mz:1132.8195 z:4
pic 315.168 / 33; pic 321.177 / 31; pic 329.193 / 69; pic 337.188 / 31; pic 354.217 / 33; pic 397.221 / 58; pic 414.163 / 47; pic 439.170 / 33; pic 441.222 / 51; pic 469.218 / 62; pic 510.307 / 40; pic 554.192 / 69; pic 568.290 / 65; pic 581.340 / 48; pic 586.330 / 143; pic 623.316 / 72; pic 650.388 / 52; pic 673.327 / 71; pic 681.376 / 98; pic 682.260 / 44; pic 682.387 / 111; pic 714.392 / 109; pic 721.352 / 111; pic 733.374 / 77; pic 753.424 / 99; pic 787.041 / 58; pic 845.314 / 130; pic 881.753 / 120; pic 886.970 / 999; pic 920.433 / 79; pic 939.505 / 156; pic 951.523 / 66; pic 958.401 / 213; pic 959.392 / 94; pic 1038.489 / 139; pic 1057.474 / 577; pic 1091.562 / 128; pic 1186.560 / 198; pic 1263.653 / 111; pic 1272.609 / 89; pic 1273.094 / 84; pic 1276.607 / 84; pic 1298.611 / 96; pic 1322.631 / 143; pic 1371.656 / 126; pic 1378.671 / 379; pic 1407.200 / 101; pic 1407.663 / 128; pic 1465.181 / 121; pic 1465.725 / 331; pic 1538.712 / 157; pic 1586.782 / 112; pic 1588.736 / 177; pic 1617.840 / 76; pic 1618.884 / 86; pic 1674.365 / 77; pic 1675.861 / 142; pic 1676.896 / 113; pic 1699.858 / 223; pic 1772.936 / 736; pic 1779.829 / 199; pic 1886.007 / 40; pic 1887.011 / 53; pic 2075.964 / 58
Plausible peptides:
- HDWDQYLVPSDHPKGNSVPQGWVLPPLPSNDIWATAIQLH - 0.90
Theoretical neutral mass: 4527.2400 Da | Protein's organism: Mus musculus | Order not shown by the fragments: H1-W3, P9-V18, P19-W22, P26-L27, P28-I32, Q38-H40
Ion assignments:
397.221: y3
510.307: y4
581.340: y5
682.387: y6
753.424: y7
939.505: y8
1465.725: y13
733.374: y13++
1675.861: y15
1772.936: y16
886.970: y16++
1886.007: y17
439.170: b3
554.192: b4
682.260: b5
845.314: b6
958.401: b7
1057.474: b8
2075.964: b18
1038.489: b18++
1272.609: b22++
881.753: b23+++
1378.671: b24++
1263.653: y11-H2O
414.163: b6-H2O++
469.218: int(PQGW)
568.290: int(PQGWV)
681.376: int(PQGWVL)
1887.011: y17 isotope

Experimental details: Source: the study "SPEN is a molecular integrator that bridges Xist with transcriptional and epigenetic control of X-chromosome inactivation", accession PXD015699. Organism(s): Mus musculus. Sample details: material: nuclear extract; extract: GFP-trap immunoprecipitate. The proteins underwent trypsin digestion. Fragmentation by HCD; spectra measured on Q Exactive HF-X.